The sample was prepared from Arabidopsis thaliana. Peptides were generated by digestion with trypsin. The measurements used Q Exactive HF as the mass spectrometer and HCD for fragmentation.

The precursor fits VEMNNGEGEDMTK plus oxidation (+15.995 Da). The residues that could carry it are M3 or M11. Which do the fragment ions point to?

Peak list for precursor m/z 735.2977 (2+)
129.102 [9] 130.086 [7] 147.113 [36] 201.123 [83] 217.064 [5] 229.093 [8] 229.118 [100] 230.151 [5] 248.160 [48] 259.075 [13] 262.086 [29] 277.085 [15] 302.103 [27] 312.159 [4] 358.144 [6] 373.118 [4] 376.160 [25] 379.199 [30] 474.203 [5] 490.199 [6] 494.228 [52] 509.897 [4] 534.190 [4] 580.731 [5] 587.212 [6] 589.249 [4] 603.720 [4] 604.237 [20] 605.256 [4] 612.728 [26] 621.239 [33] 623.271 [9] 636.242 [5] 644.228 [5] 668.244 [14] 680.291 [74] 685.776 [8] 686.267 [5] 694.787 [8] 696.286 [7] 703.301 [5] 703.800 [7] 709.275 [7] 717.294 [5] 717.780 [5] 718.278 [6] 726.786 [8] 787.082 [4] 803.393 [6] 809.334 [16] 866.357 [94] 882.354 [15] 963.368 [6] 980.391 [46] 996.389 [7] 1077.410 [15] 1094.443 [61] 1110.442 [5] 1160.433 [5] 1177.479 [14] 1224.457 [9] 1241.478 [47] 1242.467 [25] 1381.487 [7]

Take y6 at 680.291, y8 at 866.357 and y10 at 1094.443: this evidence fits M3 and not M11. Site = M3; peptide = VEM(ox)NNGEGEDMTK.

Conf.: 0.99
Ions assigned: y1-H2O at 129.102, y1-NH3 at 130.086, y1 at 147.113, a2 at 201.123, NN internal at 229.093, b2 at 229.118, y2-H2O at 230.151, y2 at 248.160, EM(ox)-H2O internal at 259.075, M(ox)N internal at 262.086, EM(ox) internal at 277.085, b3-H2O at 358.144, y3 at 379.199, b4 at 490.199, y4 at 494.228, b5-NH3 at 587.212, b5 at 604.237, y5-H2O at 605.256, y11-NH3^2+ at 612.728, y11^2+ at 621.239, y5 at 623.271, b6-NH3 at 644.228, y6 at 680.291, precursor-CH4SO^2+ at 703.301, precursor-CH4SO^2+ 13C at 703.800, precursor-NH3^2+ at 726.786, y7 at 809.334, y8 at 866.357, y9-NH3 at 963.368, y9 at 980.391, y10-NH3 at 1077.410, y10 at 1094.443, y11-CH4SO at 1177.479, y11-NH3 at 1224.457, y11 at 1241.478